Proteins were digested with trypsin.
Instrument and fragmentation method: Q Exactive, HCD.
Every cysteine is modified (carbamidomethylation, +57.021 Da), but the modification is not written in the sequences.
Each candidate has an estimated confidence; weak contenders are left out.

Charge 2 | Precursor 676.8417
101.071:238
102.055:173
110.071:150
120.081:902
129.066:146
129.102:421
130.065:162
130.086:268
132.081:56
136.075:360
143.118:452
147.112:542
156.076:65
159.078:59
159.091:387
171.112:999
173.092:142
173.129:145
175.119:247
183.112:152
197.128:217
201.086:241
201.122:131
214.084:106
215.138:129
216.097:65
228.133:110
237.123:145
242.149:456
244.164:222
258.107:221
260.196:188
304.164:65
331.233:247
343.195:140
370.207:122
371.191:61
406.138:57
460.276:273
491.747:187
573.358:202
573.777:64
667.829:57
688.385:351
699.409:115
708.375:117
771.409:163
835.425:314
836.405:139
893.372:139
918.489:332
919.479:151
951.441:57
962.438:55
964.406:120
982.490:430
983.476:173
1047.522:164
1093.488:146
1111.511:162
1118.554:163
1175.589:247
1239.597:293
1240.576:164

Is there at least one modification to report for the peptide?
Yes, this peptide has oxidation on M6.

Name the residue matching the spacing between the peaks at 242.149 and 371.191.
The spacing of 129.042 matches glutamate (E), whose residue mass is 129.043.

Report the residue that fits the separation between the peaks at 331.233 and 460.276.
A gap of 129.043 fits glutamate (E), residue mass 129.043.

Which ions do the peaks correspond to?
ion	m/z
y1	147.112
y2	260.196
y3	331.233
y4	460.276
y5	573.358
y6	688.385
y7	835.425
y8	982.490
y8(2+)	491.747
y11	1239.597
b2	171.112
b3	242.149
b4	371.191
b10	1093.488
y1-H2O	129.102
y1-NH3	130.086
y8-CH4SO	918.489
y11-CH4SO	1175.589
a2	143.118
a4	343.195
prec-H2O(2+)	667.829
GA-CO internal	101.071
GA internal	129.066
AE-CO internal	173.092
AE internal	201.086
GAE internal	258.107
imm E	102.055
imm F	120.081

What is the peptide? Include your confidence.
IGAEFM[Oxidation]DIEALK (prob. 99%)

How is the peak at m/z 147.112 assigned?
m/z 147.112, ion y1, the last residue (K), charge 1+.

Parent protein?
Large ribosomal subunit protein uL1 (rpl10a, Q86L05, Dictyostelium discoideum), residues 79 to 90.

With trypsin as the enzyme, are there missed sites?
It has none.